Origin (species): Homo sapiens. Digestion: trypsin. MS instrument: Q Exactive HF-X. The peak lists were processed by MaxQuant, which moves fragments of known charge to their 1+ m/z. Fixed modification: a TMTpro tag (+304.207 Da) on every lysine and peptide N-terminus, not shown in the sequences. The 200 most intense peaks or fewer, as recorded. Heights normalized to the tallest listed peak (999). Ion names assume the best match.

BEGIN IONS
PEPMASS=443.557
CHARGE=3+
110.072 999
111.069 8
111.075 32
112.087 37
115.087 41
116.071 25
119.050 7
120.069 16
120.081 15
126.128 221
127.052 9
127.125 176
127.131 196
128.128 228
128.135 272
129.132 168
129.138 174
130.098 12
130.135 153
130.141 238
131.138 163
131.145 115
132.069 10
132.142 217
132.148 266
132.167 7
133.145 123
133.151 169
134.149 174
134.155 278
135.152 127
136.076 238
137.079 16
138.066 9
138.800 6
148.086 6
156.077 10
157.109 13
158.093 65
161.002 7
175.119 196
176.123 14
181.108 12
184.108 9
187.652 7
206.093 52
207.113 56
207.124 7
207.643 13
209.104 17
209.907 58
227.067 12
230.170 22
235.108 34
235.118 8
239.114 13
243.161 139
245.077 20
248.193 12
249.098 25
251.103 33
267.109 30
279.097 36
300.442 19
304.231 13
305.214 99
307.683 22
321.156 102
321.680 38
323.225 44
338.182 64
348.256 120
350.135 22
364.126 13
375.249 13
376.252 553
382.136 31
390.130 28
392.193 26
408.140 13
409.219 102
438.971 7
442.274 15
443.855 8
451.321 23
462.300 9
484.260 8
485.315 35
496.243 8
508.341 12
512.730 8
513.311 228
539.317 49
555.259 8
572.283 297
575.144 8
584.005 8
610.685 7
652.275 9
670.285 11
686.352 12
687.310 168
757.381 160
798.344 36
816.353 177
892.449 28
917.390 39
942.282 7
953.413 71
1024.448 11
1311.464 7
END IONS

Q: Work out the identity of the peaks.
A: y1 = 175.119; y2 = 338.182; y3 = 409.219; y4 = 572.283; y5 = 687.310; y6 = 816.353; y7 = 953.413; b1 = 376.252; b2 = 513.311; b3 2+ = 321.680; b4 = 757.381; b6 2+ = 496.243; y1-H2O = 157.109; y1-NH3 = 158.093; y2-NH3 = 321.156; y3-NH3 = 392.193; y4-NH3 = 555.259; y5-NH3 = 670.285; y6-H2O = 798.344; a1 = 348.256; a2 = 485.315; YA-CO internal = 207.113; ED-H2O internal = 227.067; YA internal = 235.108; HE-CO internal = 239.114; ED internal = 245.077; HE-H2O internal = 249.098; DY-CO internal = 251.103; HE internal = 267.109; DY internal = 279.097; DYA internal = 350.135; HED-H2O internal = 364.126; HED internal = 382.136; EDY-H2O internal = 390.130; EDY internal = 408.140; immonium H = 110.072; immonium R-NH3 = 112.087; immonium Y = 136.076; intact tag = 305.214; reporter ion = 126.128; reporter ion = 127.125; reporter ion = 127.131; reporter ion = 128.128; reporter ion = 128.135; reporter ion = 129.132; reporter ion = 129.138; reporter ion = 130.135; reporter ion = 130.141; reporter ion = 131.138; reporter ion = 131.145; reporter ion = 132.142; reporter ion = 132.148; reporter ion = 133.145; reporter ion = 133.151; reporter ion = 134.149; reporter ion = 134.155; reporter ion = 135.152; immonium H isotope = 111.075; immonium Y isotope = 137.079; y1 isotope = 176.123

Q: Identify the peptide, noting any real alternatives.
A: AHEDYAYR
How sure: 0.99
Alternative assignments: none in contention

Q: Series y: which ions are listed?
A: y1, y2, y3, y4, y5, y6 and y7.